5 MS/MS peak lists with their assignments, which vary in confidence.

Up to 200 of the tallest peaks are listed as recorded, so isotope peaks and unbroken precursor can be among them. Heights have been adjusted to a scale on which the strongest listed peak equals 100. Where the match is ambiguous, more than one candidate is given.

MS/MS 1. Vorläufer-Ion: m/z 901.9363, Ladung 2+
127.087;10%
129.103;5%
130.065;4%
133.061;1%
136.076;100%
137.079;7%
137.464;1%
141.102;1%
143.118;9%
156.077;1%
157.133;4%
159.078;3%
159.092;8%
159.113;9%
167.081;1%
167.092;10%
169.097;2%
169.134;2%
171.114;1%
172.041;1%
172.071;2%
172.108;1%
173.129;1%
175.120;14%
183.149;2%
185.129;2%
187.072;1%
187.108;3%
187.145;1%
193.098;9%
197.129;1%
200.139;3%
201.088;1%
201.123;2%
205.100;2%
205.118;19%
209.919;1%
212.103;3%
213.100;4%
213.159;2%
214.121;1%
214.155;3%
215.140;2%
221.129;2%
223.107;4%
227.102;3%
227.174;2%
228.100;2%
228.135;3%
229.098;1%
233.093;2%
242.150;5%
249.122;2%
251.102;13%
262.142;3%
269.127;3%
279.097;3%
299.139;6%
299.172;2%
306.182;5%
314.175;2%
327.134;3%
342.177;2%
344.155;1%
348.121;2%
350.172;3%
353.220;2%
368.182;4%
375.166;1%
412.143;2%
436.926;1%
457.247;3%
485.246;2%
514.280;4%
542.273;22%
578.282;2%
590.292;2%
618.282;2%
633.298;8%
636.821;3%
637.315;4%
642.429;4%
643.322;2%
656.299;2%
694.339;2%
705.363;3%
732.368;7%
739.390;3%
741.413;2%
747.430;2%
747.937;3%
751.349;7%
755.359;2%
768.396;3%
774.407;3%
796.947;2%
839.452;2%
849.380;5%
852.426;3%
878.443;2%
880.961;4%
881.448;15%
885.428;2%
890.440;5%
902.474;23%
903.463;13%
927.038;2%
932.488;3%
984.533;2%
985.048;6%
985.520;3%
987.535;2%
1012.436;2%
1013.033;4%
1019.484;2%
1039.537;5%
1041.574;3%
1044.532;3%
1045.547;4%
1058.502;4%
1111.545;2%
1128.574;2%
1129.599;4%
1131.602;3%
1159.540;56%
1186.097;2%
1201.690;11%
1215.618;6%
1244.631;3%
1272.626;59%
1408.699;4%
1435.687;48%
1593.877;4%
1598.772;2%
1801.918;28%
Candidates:
1) TFVH[+57.0215]PLEYDLYYSV | moderate, 65%
2) [+57.0215]-TFVHPLEYDLYYSV | very low, 10%
3) anything else | very low, 25%
Measured neutral mass: 1801.858 Da
Peak annotations for the leading candidate: 205.118 y2, 368.182 y3, 249.122 b2, 542.273 b4, 881.448 b7, 1044.532 b8, 1159.540 b9, 1272.626 b10, 636.821 b10^2+, 1435.687 b11, 1598.772 b12, 187.108 y2-H2O, 350.172 y3-H2O, 221.129 a2, 514.280 a4, 1244.631 a10, 223.107 internal-YS-CO, 233.093 internal-YS-H2O, 251.102 internal-YS, 279.097 internal-YD, 299.139 internal-YY-CO, 327.134 internal-YY, 136.076 imm. Y, 137.079 imm. Y isotope

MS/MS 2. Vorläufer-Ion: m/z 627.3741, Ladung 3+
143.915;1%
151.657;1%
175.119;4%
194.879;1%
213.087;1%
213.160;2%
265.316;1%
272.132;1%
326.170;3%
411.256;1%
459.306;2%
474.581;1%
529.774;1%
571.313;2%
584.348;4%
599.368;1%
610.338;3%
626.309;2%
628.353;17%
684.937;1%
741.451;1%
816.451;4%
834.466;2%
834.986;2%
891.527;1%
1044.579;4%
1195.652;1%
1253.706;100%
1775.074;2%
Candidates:
1) VLADDRLVVGGVNLIK[+43.0058]R | very low, 35%
2) anything else | moderate, 65%
Measured neutral mass: 1879.100 Da
Peak annotations: 175.119 y1, 459.306 y3, 741.451 y13^2+, 213.160 b2

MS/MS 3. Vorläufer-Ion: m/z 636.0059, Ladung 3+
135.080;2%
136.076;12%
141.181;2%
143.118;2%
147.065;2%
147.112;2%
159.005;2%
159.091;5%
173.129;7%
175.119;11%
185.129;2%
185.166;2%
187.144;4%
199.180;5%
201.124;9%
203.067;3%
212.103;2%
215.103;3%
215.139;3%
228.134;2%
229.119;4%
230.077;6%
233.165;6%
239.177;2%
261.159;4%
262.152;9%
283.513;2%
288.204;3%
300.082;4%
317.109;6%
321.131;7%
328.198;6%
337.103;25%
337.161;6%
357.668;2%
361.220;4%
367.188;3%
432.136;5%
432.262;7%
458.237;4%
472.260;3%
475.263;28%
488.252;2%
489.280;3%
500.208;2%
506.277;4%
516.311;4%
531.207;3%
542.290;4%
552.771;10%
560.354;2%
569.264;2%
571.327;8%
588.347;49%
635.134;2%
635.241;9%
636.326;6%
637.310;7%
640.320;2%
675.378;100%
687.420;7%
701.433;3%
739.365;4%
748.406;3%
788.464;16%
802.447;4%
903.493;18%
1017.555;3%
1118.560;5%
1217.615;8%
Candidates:
1) FIK[+43.0058]GVVDSNDLSLNVSR | high, 90%
Mods: carbamylation on K3
Precursor error: +0.1 ppm
Matched intensity: 66%
Bond coverage: 13 of 16
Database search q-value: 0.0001
Source protein: Chaperone protein HtpG (htpG, Q9I3C5)
Taxon: Pseudomonas aeruginosa
Measured neutral mass: 1904.996 Da
Residues the ladder does not order: F1-I2, S8-N9, S12-L13
Peak annotations: 175.119 y1, 262.152 y2, 361.220 y3, 475.263 y4, 675.378 y6, 788.464 y7, 903.493 y8, 261.159 b2, 432.262 b3, 489.280 b4, 588.347 b5, 687.420 b6, 802.447 b7, 1118.560 b10, 458.237 y4-NH3, 472.260 b4-NH3, 571.327 b5-NH3, 233.165 a2, 560.354 a5, 173.129 internal-LS-CO, 201.124 internal-LS, 203.067 internal-DS, 215.103 internal-VD, 228.134 internal-LN, 229.119 internal-DL, 230.077 internal-ND, 317.109 internal-DSN, 328.198 internal-K[+43.0058]GV, 432.136 internal-DSND

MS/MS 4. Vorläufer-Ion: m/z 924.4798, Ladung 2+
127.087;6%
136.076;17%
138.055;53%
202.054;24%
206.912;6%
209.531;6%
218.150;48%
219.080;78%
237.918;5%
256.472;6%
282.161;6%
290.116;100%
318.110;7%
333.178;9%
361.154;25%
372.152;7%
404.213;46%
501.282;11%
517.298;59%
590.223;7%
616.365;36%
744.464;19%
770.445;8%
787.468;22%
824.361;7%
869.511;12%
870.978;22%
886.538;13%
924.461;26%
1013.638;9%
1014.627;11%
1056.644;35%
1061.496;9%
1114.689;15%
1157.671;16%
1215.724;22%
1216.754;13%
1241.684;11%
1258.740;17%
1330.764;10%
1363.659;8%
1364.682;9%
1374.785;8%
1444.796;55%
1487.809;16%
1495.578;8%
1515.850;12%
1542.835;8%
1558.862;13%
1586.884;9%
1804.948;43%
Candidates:
1) AM[+15.9949]AANDTTGLVK[+43.0058]VIADAK | high, 90%
Mods: oxidation on M2 and carbamylation on K12
Precursor error: -0.4 ppm
Matched intensity: 53%
Bond coverage: 12 of 17
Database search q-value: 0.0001
Source protein: Dihydrolipoyl dehydrogenase (lpdG, Q9I3D1)
Taxon: Pseudomonas aeruginosa
Measured neutral mass: 1846.945 Da
Residues the ladder does not order: A1-M2, N5-D6, G9-L10, A17-K18
Peak annotations: 218.150 y2, 333.178 y3, 404.213 y4, 517.298 y5, 616.365 y6, 787.468 y7, 886.538 y8, 1056.644 y10, 1258.740 y12, 1487.809 y14, 1558.862 y15, 219.080 b2, 290.116 b3, 361.154 b4, 590.223 b6, 1061.496 b11, 770.445 y7-NH3, 869.511 y8-NH3, 372.152 internal-AAND

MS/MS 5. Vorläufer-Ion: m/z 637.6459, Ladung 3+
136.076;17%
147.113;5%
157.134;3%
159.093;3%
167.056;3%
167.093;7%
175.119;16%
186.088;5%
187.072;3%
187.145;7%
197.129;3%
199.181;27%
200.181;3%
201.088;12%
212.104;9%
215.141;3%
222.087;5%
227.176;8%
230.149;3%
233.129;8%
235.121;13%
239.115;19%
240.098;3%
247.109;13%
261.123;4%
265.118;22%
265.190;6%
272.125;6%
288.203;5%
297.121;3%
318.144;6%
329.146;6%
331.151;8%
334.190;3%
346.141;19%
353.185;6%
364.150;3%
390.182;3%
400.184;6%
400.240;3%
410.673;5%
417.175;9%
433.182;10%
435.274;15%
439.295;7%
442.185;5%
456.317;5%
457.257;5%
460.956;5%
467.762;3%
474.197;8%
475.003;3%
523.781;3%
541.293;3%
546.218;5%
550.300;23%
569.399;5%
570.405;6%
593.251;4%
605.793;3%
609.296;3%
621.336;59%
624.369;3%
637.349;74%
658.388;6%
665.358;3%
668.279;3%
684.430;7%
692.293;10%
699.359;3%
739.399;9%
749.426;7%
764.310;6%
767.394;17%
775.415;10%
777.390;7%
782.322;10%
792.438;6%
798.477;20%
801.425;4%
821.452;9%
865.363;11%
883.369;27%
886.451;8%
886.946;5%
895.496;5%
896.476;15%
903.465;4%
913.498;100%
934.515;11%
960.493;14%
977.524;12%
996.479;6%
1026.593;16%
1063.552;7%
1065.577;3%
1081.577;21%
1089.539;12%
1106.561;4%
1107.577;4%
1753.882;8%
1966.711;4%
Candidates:
1) EYAAEQIEGQK[+43.0058]ADFIR | high, 90%
Mods: carbamylation on K11
Precursor error: -0.6 ppm
Matched intensity: 28%
Bond coverage: 10 of 15
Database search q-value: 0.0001
Source protein: Isoleucine--tRNA ligase (ileS, Q9HVM4)
Taxon: Pseudomonas aeruginosa
Measured neutral mass: 1909.916 Da
Residues the ladder does not order: E1-A3, A4-Q6, G9-Q10
Peak annotations: 175.119 y1, 288.203 y2, 435.274 y3, 550.300 y4, 621.336 y5, 792.438 y6, 977.524 y8, 1106.561 y9, 364.150 b3, 692.293 b6, 775.415 y6-NH3, 903.465 y7-NH3, 960.493 y8-NH3, 1089.539 y9-NH3, 346.141 b3-H2O, 417.175 b4-H2O, 546.218 b5-H2O, 265.118 a2, 272.125 internal-AAE, 329.146 internal-AEQ, 400.184 internal-AAEQ, 136.076 imm. Y

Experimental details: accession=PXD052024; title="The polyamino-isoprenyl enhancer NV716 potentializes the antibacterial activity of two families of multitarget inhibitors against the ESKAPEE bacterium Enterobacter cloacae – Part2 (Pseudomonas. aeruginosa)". Sample from Pseudomonas aeruginosa BWHPSA046. The peptides come from proteins digested with trypsin. The measurements were made on Q Exactive Plus. Note that fragments of known charge are reported as if singly charged.